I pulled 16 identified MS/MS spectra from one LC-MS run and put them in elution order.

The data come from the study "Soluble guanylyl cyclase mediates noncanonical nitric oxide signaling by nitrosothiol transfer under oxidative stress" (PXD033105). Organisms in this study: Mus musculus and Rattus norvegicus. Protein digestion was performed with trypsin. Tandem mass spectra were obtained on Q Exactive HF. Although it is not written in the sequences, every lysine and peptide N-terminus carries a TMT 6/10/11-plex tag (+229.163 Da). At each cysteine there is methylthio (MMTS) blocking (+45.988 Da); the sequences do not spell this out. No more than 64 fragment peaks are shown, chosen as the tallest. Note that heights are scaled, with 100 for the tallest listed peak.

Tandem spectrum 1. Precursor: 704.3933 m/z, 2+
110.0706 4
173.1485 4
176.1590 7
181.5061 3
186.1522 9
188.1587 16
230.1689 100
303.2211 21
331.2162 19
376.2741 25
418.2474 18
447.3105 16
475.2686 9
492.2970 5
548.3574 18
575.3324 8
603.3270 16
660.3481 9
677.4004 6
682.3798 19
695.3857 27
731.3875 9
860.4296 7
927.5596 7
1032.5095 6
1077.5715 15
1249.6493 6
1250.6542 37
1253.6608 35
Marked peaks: {"230.1689": "whole tag", "303.2211": "a1+", "331.2162": "b1+", "376.2741": "y1+", "418.2474": "b2+", "447.3105": "y2+", "475.2686": "b3+", "548.3574": "y3+", "575.3324": "a4+", "603.3270": "b4+", "660.3481": "b5+", "677.4004": "y4+", "695.3857": "parent-H2O++", "731.3875": "b6+", "860.4296": "b7+", "1032.5095": "b9+", "1077.5715": "y9+"}
Matches:
1. TSGQGAETAK | 99%
Monoisotopic mass: 1406.7771 Da

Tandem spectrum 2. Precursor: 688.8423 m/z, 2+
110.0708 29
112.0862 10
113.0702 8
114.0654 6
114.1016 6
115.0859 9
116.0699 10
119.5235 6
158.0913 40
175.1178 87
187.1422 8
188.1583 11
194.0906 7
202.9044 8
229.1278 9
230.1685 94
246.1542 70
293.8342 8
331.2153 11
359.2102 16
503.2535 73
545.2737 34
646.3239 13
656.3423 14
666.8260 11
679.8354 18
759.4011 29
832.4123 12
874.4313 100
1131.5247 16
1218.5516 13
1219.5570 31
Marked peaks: {"112.0862": "imm R-NH3", "158.0913": "y1-NH3+", "175.1178": "y1+", "229.1278": "y2-NH3+", "230.1685": "whole tag", "246.1542": "y2+", "331.2153": "a1+", "359.2102": "b1+", "503.2535": "y4+", "545.2737": "b3+", "646.3239": "b4+", "679.8354": "parent-H2O++", "759.4011": "b5+", "832.4123": "y7+", "874.4313": "b6+", "1131.5247": "b8+"}
Matches:
1. EGETLDQEAR | 99%
Monoisotopic mass: 1375.6782 Da

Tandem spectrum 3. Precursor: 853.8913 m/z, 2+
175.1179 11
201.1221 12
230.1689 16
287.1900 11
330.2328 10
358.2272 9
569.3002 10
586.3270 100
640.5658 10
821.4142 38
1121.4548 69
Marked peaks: {"175.1179": "y1+", "201.1221": "internal-SL", "230.1689": "whole tag", "287.1900": "b1+", "330.2328": "a2+", "358.2272": "b2+", "569.3002": "y5-NH3+", "586.3270": "y5+", "1121.4548": "b9+"}
Matches:
1. GACGQGQEDPNSLR | 90%
Monoisotopic mass: 1705.7715 Da

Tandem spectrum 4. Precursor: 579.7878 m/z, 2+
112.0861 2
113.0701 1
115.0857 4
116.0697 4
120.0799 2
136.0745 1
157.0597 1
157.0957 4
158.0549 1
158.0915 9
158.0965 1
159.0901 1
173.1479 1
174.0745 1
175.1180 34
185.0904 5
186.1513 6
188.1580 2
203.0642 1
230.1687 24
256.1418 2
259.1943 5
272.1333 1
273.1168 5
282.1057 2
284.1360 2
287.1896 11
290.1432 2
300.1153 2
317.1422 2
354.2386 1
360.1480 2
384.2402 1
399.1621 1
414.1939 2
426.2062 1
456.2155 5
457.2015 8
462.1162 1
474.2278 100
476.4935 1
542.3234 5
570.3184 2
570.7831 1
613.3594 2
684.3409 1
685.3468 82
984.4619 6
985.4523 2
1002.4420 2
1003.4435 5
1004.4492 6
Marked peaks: {"112.0861": "imm R-NH3", "157.0957": "internal-PS-CO", "158.0915": "y1-NH3+", "159.0901": "imm W", "175.1180": "y1+", "185.0904": "internal-PS", "203.0642": "internal-SD", "230.1687": "whole tag", "256.1418": "internal-PW-CO", "259.1943": "a1+", "272.1333": "y2-H2O+", "273.1168": "y2-NH3+", "282.1057": "internal-DPS-H2O", "284.1360": "internal-PW", "287.1896": "b1+", "290.1432": "y2+", "300.1153": "internal-DPS", "360.1480": "y3-NH3+", "384.2402": "b2+", "399.1621": "internal-PWD", "456.2155": "y4-H2O+", "457.2015": "y4-NH3+", "474.2278": "y4+", "542.3234": "a3+", "570.3184": "b3+", "570.7831": "parent-H2O++", "685.3468": "b4+", "984.4619": "b7+"}
Matches:
1. GPWDPSDR | 99%
Monoisotopic mass: 1157.5668 Da; Protein match: Natriuretic peptides A (Nppa, P01161)

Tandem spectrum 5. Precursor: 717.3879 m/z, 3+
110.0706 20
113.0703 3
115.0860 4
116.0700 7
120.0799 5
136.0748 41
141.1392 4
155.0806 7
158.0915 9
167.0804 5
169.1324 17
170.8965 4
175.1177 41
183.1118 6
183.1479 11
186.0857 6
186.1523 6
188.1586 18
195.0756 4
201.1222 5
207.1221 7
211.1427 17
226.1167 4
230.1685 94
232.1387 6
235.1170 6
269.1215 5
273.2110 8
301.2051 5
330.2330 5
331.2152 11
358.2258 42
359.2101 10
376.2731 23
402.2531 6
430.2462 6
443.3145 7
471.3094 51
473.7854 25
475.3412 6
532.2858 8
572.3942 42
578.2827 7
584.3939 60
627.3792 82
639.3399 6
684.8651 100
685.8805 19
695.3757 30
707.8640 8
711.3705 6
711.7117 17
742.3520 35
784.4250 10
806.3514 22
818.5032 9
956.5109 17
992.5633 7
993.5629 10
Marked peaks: {"110.0706": "imm H", "158.0915": "y1-NH3+", "175.1177": "y1+", "226.1167": "internal-AGP", "230.1685": "whole tag", "232.1387": "y2+", "330.2330": "a1+", "358.2258": "b1+", "443.3145": "a2+", "471.3094": "b2+", "473.7854": "b6++", "584.3939": "b3+", "639.3399": "b9-H2O++", "711.7117": "parent-NH3+++", "784.4250": "y8+", "818.5032": "b5+", "956.5109": "y10+"}
Matches:
1. QILPHQM[+15.9949]TTAGPVLGEGR | 99%
Monoisotopic mass: 2149.1517 Da

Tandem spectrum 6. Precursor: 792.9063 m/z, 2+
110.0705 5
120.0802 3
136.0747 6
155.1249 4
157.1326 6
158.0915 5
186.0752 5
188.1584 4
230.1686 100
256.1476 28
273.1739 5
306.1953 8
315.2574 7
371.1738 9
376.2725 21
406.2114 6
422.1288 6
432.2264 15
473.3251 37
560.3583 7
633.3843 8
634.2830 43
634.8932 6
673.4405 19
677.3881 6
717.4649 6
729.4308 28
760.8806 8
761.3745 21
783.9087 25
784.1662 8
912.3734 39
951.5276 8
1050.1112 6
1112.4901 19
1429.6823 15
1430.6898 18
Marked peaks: {"136.0747": "imm Y", "230.1686": "whole tag", "376.2725": "y1+", "432.2264": "b2+", "473.3251": "y2+", "560.3583": "y3+", "634.2830": "b4+", "673.4405": "y4+", "783.9087": "parent-H2O++", "912.3734": "b6+", "951.5276": "y6+", "1112.4901": "b8+"}
Matches:
1. SDSDYDLSPK | 99%
Monoisotopic mass: 1583.8085 Da

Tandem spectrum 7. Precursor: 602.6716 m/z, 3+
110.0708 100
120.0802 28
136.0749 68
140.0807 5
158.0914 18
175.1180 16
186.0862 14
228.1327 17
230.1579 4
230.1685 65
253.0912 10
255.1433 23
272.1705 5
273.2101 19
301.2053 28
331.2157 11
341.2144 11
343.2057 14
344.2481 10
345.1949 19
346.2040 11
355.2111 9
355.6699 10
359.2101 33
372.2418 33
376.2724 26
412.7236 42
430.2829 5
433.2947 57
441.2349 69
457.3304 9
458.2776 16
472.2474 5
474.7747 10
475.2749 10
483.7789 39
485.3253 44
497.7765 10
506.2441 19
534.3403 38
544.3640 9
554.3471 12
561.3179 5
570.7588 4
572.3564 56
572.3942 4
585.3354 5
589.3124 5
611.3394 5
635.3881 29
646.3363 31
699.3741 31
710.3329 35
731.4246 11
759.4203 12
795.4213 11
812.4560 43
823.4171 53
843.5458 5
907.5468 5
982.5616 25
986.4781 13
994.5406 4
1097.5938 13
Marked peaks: {"110.0708": "imm H", "158.0914": "y1-NH3+", "175.1180": "y1+", "228.1327": "internal-LN", "230.1685": "whole tag", "253.0912": "internal-HD", "255.1433": "y2-NH3+", "272.1705": "y2+", "273.2101": "a1+", "301.2053": "b1+", "341.2144": "internal-ILN", "343.2057": "y3+", "344.2481": "a2+", "346.2040": "b5-H2O++", "355.2111": "b5++", "372.2418": "b2+", "412.7236": "b6++", "441.2349": "b7++", "457.3304": "a3+", "472.2474": "y4+", "485.3253": "b3+", "497.7765": "b8++", "544.3640": "a4+", "554.3471": "b4-H2O+", "572.3564": "b4+", "585.3354": "y5+", "611.3394": "b10++", "699.3741": "y6+", "812.4560": "y7+", "982.5616": "y9+", "994.5406": "b8+", "1097.5938": "y10+"}
Matches:
1. AALSHDGILNLEAPR | 99%
Monoisotopic mass: 1804.9998 Da

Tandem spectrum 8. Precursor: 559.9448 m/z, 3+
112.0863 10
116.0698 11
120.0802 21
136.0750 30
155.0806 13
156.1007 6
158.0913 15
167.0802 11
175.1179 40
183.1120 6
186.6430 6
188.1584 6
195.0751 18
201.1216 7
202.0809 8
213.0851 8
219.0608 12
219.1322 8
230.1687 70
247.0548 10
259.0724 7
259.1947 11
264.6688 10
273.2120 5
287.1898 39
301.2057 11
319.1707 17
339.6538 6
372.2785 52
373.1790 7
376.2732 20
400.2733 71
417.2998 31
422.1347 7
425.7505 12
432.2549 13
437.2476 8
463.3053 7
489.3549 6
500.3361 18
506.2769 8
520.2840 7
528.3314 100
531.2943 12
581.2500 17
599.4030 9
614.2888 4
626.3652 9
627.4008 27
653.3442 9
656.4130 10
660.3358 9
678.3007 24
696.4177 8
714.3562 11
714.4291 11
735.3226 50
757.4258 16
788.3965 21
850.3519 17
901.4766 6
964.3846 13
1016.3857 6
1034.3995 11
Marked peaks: {"112.0863": "imm R-NH3", "155.0806": "internal-GP", "158.0913": "y1-NH3+", "175.1179": "y1+", "202.0809": "internal-SN", "219.0608": "internal-PC-CO", "230.1687": "whole tag", "247.0548": "internal-PC", "259.1947": "a1+", "287.1898": "b1+", "319.1707": "y3+", "339.6538": "y6++", "372.2785": "a2+", "400.2733": "b2+", "432.2549": "y4+", "500.3361": "a3+", "528.3314": "b3+", "581.2500": "y5+", "599.4030": "a4+", "627.4008": "b4+", "678.3007": "y6+", "696.4177": "b5-H2O+", "714.4291": "b5+", "735.3226": "y7+", "850.3519": "y8+", "964.3846": "y9+", "1034.3995": "y10-NH3+"}
Matches:
1. GIQVSNDGPCLGSR | 99%
Monoisotopic mass: 1676.8177 Da; Protein match: Long-chain-fatty-acid--CoA ligase 1 (Acsl1, P18163)

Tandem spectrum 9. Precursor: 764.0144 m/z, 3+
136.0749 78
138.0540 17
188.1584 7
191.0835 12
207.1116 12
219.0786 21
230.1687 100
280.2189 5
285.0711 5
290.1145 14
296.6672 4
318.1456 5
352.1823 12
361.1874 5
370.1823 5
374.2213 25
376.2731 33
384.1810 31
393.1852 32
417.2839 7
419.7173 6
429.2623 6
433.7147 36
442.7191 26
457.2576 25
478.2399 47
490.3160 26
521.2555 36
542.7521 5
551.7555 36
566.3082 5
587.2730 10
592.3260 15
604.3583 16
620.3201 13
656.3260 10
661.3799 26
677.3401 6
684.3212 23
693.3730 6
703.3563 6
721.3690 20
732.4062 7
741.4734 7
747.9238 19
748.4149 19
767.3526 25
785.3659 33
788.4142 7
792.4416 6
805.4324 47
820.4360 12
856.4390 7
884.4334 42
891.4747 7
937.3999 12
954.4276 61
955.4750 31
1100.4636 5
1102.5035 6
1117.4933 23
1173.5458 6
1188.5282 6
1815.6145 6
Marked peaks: {"136.0749": "imm Y", "191.0835": "internal-AM[+15.9949]-CO", "219.0786": "internal-AM[+15.9949]", "230.1687": "whole tag", "290.1145": "internal-AM[+15.9949]A", "318.1456": "internal-VAM[+15.9949]", "374.2213": "b2+", "376.2731": "y1+", "457.2576": "b3-CH4SO+", "490.3160": "y2+", "521.2555": "b3+", "604.3583": "y3+", "620.3201": "b4-CH4SO+", "656.3260": "a4+", "661.3799": "y4+", "684.3212": "b4+", "721.3690": "b5-CH4SO+", "748.4149": "y5+", "767.3526": "b5-H2O+", "785.3659": "b5+", "805.4324": "y6+", "820.4360": "b6-CH4SO+", "856.4390": "a6+", "884.4334": "b6+", "891.4747": "b7-CH4SO+", "937.3999": "y7-NH3+", "954.4276": "y7+", "955.4750": "b7+", "1100.4636": "y8-NH3+", "1102.5035": "b8+", "1117.4933": "y8+", "1173.5458": "b9+", "1188.5282": "y9+"}
Matches:
1. SGM[+15.9949]YTVAM[+15.9949]AYCGSGNNK | 99%
Monoisotopic mass: 2289.0304 Da

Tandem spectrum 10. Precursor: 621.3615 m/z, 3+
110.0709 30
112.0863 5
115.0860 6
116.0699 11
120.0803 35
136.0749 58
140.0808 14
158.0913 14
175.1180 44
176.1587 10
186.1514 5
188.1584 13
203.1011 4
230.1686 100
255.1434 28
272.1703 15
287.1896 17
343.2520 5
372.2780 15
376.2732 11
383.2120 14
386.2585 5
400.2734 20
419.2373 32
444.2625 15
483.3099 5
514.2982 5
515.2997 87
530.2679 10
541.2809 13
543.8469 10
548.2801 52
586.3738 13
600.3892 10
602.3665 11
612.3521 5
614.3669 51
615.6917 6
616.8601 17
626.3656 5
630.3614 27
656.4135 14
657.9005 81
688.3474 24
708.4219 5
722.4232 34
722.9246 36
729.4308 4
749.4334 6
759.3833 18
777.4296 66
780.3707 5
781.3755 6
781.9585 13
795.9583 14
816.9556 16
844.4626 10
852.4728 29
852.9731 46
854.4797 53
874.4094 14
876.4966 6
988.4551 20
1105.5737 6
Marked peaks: {"112.0863": "imm R-NH3", "120.0803": "imm F", "158.0913": "y1-NH3+", "175.1180": "y1+", "230.1686": "whole tag", "255.1434": "y2-NH3+", "272.1703": "y2+", "287.1896": "b1+", "372.2780": "a2+", "400.2734": "b2+", "419.2373": "y3+", "483.3099": "b3-H2O+", "530.2679": "y4-H2O+", "543.8469": "b6++", "548.2801": "y4+", "586.3738": "internal-EVK", "600.3892": "b7++", "602.3665": "a4+", "612.3521": "b4-H2O+", "615.6917": "parent-NH3+++", "616.8601": "y8++", "630.3614": "b4+", "657.9005": "b8++", "722.4232": "b9++", "722.9246": "b9++ isotope", "729.4308": "b5+", "795.9583": "b10++"}
Matches:
1. GLTEVKIDEFPR | 99%
Monoisotopic mass: 1861.0715 Da

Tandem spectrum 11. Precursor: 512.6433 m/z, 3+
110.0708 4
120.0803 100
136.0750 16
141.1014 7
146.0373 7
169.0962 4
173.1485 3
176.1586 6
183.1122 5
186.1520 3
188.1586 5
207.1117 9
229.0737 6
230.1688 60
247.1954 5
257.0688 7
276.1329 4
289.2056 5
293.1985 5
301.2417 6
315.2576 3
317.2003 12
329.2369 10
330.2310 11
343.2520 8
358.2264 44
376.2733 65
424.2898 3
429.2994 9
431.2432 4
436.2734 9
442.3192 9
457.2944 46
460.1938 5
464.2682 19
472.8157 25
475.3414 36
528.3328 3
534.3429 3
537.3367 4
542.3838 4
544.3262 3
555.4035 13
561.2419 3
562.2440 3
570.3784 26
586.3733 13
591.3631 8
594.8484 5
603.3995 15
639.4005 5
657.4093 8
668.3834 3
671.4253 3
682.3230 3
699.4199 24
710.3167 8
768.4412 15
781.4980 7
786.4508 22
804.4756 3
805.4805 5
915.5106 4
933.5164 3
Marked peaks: {"120.0803": "imm F", "230.1688": "whole tag", "276.1329": "internal-FQ", "330.2310": "a1+", "358.2264": "b1+", "376.2733": "y1+", "429.2994": "a2+", "457.2944": "b2+", "475.3414": "y2+", "542.3838": "a3+", "570.3784": "b3+", "586.3733": "y3-NH3+", "603.3995": "y3+", "671.4253": "a4+", "699.4199": "b4+", "768.4412": "b5-H2O+", "786.4508": "b5+", "915.5106": "b6-H2O+", "933.5164": "b6+"}
Matches:
1. QVLESFQVK | 99%
Monoisotopic mass: 1534.9125 Da

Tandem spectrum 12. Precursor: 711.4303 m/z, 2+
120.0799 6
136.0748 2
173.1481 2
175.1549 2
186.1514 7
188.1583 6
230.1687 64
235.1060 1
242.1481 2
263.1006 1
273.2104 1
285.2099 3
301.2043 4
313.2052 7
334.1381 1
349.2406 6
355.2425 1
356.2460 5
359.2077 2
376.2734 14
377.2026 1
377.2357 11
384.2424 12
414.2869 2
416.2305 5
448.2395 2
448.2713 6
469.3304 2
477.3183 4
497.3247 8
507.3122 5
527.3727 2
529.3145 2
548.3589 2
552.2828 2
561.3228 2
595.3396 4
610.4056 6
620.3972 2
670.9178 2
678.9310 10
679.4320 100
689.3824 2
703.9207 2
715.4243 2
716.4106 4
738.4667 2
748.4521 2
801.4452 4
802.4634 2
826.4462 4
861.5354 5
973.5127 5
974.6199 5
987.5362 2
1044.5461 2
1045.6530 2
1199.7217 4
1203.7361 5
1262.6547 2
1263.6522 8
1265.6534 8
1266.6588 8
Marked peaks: {"230.1687": "whole tag", "376.2734": "y1+", "377.2026": "b1+", "384.2424": "b2-CH4SO+", "448.2395": "b2+", "497.3247": "b3-CH4SO+", "507.3122": "y2+", "561.3228": "b3+", "610.4056": "b4-CH4SO+", "620.3972": "y3+", "679.4320": "parent-CH4SO++", "738.4667": "b5-CH4SO+", "748.4521": "y4+", "802.4634": "b5+", "861.5354": "y5+", "974.6199": "y6+", "1045.6530": "y7+"}
Matches:
1. M[+15.9949]AILQIMK | 90%
Monoisotopic mass: 1420.8552 Da
Another precursor seems to contribute: FAFDYATK [z=2] - b2+ 448.2713, y2+ 477.3183, y3+ 548.3589, b3+ 595.3396, y5+ 826.4462, y6+ 973.5127, y7+ 1044.5461

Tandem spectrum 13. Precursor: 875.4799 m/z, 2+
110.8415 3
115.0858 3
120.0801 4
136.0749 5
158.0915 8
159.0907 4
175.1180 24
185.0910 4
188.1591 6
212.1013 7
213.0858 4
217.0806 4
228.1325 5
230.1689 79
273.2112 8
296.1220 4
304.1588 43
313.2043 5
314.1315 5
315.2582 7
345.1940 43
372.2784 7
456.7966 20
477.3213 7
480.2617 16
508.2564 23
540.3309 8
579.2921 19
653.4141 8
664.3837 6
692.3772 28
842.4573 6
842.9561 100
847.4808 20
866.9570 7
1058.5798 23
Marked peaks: {"136.0749": "imm Y", "159.0907": "imm W", "230.1689": "whole tag", "345.1940": "b1+", "477.3213": "y2+", "480.2617": "a2+", "508.2564": "b2+", "579.2921": "b3+", "664.3837": "a4+", "692.3772": "b4+", "847.4808": "y5+", "866.9570": "parent-NH3++", "1058.5798": "y7+"}
Matches:
1. DYALPNPSWTK | 99%
Monoisotopic mass: 1748.9503 Da

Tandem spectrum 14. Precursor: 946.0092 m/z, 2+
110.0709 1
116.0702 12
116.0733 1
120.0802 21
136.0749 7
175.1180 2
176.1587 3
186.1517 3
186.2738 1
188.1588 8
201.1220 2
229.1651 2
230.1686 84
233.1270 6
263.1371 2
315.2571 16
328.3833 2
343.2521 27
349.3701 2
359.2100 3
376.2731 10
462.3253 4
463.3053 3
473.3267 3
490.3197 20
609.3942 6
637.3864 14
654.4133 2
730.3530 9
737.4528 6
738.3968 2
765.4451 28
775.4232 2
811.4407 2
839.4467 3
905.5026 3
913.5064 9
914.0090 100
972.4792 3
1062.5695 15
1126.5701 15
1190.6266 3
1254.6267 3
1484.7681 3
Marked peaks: {"120.0802": "imm F", "136.0749": "imm Y", "230.1686": "whole tag", "315.2571": "a1+", "343.2521": "b1+", "376.2731": "y1+", "462.3253": "a2+", "463.3053": "y2+", "490.3197": "b2+", "609.3942": "a3+", "637.3864": "b3+", "737.4528": "a4+", "738.3968": "y5+", "765.4451": "b4+", "914.0090": "parent-CH4SO++", "1062.5695": "y8-CH4SO+", "1126.5701": "y8+", "1190.6266": "y9-CH4SO+", "1254.6267": "y9+", "1484.7681": "y11-CH4SO+"}
Matches:
1. LFFQPYQAGM[+15.9949]SK | 99%
Monoisotopic mass: 1890.0115 Da; Protein match: Ubiquitin-like modifier-activating enzyme 5 (Uba5, Q5M7A4)

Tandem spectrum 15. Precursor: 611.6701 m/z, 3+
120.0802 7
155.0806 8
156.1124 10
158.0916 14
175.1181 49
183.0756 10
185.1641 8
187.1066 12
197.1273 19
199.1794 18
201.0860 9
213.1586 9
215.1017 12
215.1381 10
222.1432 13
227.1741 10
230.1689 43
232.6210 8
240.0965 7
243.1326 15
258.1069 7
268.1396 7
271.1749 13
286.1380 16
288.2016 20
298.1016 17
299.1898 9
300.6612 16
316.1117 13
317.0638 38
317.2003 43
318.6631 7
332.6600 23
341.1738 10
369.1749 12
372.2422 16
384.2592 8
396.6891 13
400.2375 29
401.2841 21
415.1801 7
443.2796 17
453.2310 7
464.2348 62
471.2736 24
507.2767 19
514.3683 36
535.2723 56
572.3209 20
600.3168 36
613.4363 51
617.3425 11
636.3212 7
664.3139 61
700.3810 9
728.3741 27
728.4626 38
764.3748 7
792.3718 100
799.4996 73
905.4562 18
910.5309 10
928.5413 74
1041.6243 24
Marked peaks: {"158.0916": "y1-NH3+", "175.1181": "y1+", "183.0756": "internal-AE-H2O", "185.1641": "internal-VI-CO", "187.1066": "internal-DV-CO", "199.1794": "internal-IL-CO", "201.0860": "internal-AE", "213.1586": "internal-VI", "215.1017": "internal-DV", "215.1381": "internal-IE-CO", "227.1741": "internal-IL", "230.1689": "whole tag", "240.0965": "internal-EQ-H2O", "243.1326": "internal-IE", "258.1069": "internal-EQ", "271.1749": "y2-NH3+", "286.1380": "internal-ADV", "288.2016": "y2+", "298.1016": "internal-EAD-H2O", "316.1117": "internal-EAD", "317.2003": "b1+", "384.2592": "y3-NH3+", "400.2375": "b2-CH4SO+", "401.2841": "y3+", "415.1801": "internal-EADV", "464.2348": "b2+", "471.2736": "b3-CH4SO+", "507.2767": "a3+", "514.3683": "y4+", "535.2723": "b3+", "600.3168": "b4-CH4SO+", "613.4363": "y5+", "636.3212": "a4+", "664.3139": "b4+", "728.3741": "b5-CH4SO+", "728.4626": "y6+", "764.3748": "a5+", "792.3718": "b5+", "799.4996": "y7+", "905.4562": "b6+", "910.5309": "y8-H2O+", "928.5413": "y8+", "1041.6243": "y9+"}
Matches:
1. SM[+15.9949]AEQIEADVILLR | 99%
Monoisotopic mass: 1831.9916 Da

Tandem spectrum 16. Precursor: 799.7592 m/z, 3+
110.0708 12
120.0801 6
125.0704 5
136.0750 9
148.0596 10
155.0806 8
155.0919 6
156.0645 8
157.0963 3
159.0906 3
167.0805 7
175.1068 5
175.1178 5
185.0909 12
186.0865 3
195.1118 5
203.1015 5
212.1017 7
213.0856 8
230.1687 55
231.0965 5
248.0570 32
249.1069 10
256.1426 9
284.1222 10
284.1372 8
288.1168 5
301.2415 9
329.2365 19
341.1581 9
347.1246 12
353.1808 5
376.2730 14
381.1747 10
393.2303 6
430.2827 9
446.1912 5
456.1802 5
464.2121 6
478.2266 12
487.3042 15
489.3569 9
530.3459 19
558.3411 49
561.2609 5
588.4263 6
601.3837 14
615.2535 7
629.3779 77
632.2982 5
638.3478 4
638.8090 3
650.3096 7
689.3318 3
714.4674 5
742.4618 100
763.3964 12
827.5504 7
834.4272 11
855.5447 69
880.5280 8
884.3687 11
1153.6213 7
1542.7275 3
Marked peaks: {"148.0596": "y1+", "155.0806": "internal-PG", "175.1068": "internal-TT-CO", "185.0909": "internal-TT-H2O", "186.0865": "internal-GQ", "195.1118": "internal-PP", "203.1015": "internal-TT", "230.1687": "whole tag", "231.0965": "y2-H2O+", "249.1069": "y2+", "284.1222": "internal-PGE", "288.1168": "internal-GET", "301.2415": "a1+", "329.2365": "b1+", "381.1747": "internal-PPGE", "430.2827": "b2+", "478.2266": "internal-PPPGE", "487.3042": "b3+", "530.3459": "a4+", "558.3411": "b4+", "601.3837": "a5+", "629.3779": "b5+", "714.4674": "a6+", "742.4618": "b6+", "827.5504": "a7+", "855.5447": "b7+", "1542.7275": "y16+"}
Matches:
1. VTGAALIPPPGETALASSGQTTE | 90%
Monoisotopic mass: 2396.2638 Da